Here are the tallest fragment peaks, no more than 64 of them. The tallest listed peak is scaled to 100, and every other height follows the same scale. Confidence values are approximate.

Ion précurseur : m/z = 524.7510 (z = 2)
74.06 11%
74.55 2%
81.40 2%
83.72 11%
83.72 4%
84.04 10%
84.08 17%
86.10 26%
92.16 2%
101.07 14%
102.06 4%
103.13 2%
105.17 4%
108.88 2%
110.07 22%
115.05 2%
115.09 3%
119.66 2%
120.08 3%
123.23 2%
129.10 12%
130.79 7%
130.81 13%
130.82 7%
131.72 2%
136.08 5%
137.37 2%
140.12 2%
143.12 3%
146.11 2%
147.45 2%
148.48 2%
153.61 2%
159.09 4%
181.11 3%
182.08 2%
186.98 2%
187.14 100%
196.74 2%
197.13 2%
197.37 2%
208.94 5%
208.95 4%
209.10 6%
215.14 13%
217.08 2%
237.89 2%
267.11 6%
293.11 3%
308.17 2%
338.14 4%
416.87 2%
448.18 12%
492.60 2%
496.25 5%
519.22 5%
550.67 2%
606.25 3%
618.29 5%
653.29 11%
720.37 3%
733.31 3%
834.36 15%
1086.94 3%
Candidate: TLTDVAHEY [99%]
PTMs: none; Explained intensity: 60%; Backbone bonds with an ion: 6 of 8; Protein: STAGA complex 65 subunit gamma (SUPT7L, O94864); Organism: Homo sapiens; Order not fixed by the main ion series: T1-L2, H7-E8
Assignments:
  187.14 a2
  86.10 Imm-L/I
  110.07 Imm-H
  834.36 y7
  215.14 b2
  448.18 y3
  74.06 a1
  84.04 Imm-E-H2O
  209.10 internal AH
  267.11 internal HE
  618.29 y5
  519.22 y4
  136.08 Imm-Y
  338.14 internal AHE
  102.06 Imm-E
  720.37 b7-H2O
  733.31 y6
  181.11 internal AH-CO
  293.11 y2-H2O
  182.08 y1
  308.17 internal VAH
  197.13 b2-H2O
  217.08 internal TD

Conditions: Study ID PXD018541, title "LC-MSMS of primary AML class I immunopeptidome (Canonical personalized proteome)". The biological material was derived from Homo sapiens. Conditions of this sample: material: leukemic blasts; clinical group: acute myeloid leukemia; extract: MHC class I peptides. No protease was added before measurement. MS used: Q Exactive HF.